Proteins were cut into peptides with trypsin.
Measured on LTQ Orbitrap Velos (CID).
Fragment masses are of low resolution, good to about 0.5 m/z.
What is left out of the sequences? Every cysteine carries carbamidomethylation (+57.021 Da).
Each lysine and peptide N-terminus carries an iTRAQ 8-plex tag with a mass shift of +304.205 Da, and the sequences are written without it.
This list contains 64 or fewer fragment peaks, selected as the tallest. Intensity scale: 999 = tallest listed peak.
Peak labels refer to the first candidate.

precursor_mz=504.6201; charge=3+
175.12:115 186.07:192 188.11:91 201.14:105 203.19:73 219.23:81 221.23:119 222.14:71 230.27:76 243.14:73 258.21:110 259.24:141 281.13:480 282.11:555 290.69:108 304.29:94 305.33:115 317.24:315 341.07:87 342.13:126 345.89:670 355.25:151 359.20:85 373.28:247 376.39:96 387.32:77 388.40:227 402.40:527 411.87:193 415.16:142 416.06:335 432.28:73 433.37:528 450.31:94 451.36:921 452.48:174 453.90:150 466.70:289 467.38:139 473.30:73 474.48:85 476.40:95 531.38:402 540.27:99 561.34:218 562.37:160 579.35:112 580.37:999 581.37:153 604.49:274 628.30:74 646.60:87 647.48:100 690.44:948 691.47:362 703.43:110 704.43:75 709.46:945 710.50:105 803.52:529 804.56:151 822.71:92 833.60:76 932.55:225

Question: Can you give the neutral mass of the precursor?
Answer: 1510.838 Da, which is the difference m/z − 1.00728 multiplied by 3.

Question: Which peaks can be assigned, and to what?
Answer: y1+ +K 451.36 | y2+ +E 580.37 | y2++ 290.69 | y3+ +E 709.46 | y3++ 355.25 | y4++ +I 411.87 | y5++ +E 476.40 | y6++ +Q 540.27 | b1+ +Q 433.37 | b2+ +Q 561.34 | b3+ +E 690.44 | b3++ 345.89 | b4+ +I 803.52 | b4++ 402.40 | b5+ +E 932.55 | b6++ +E 531.38 | y1+ M+1 452.48 | y2+ M+1 581.37 | b3+ M+1 691.47 | y3+ M+1 710.50 | b4+ M+1 804.56

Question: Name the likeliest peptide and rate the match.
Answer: {"QQEIEEK": "high"}

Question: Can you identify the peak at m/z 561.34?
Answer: For m/z 561.34, the assignment is b2+: the first 2 residues (QQ), charge 1+.

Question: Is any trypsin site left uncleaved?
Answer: There are none.

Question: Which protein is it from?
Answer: Arginine and glutamate-rich protein 1 (Arglu1, Q5BJT0, Rattus norvegicus), residues 116 to 122.